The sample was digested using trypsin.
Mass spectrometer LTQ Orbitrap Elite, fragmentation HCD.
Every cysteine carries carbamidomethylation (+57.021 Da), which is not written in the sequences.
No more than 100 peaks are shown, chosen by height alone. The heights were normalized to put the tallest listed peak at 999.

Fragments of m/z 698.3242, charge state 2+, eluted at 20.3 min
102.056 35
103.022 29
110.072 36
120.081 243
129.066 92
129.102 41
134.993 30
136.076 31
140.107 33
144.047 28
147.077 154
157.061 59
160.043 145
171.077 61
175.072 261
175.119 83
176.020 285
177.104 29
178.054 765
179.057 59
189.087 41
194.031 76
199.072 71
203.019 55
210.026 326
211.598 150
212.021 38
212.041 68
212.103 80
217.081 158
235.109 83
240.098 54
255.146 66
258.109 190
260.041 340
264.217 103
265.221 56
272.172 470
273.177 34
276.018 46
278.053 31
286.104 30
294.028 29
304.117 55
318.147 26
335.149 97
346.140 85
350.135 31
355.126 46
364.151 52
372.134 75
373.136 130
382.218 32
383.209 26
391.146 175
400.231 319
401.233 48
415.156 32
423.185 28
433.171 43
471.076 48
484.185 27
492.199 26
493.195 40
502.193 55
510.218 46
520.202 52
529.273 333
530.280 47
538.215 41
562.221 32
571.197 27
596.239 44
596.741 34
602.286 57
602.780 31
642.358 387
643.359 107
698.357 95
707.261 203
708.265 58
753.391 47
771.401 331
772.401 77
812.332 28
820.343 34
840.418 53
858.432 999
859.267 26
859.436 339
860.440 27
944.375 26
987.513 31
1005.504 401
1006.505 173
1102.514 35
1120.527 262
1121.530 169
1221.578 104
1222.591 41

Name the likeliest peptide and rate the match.
SSTDFSELEQPR (prob. 99%)

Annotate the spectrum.
E immonium = 102.056, F immonium = 120.081, a2 = 147.077, b2-H2O = 157.061, internal ST-H2O = 171.077, b2 = 175.072, y1 = 175.119, internal ST = 189.087, internal TD-H2O = 199.072, internal TD = 217.081, internal FS = 235.109, y2-NH3 = 255.146, b3-H2O = 258.109, y2 = 272.172, y2 iso1 = 273.177, internal STD-H2O = 286.104, internal STD = 304.117, internal TDF-H2O = 346.140, internal DFS = 350.135, internal TDF = 364.151, b4-H2O = 373.136, y3-H2O = 382.218, b4 = 391.146, y3 = 400.231, y3 iso1 = 401.233, a5 = 510.218, b5-H2O = 520.202, y4 = 529.273, y4 iso1 = 530.280, b5 = 538.215, y10-H2O++ = 602.286, y5 = 642.358, y5 iso1 = 643.359, y6-H2O = 753.391, y6 = 771.401, y6 iso1 = 772.401, y7-H2O = 840.418, y7 = 858.432, y7 iso1 = 859.436, y7 iso2 = 860.440, y8 = 1005.504, y8 iso1 = 1006.505, y9-H2O = 1102.514, y9 = 1120.527, y9 iso1 = 1121.530, y10 = 1221.578, y10 iso1 = 1222.591

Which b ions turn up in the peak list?
b2, b4 and b5.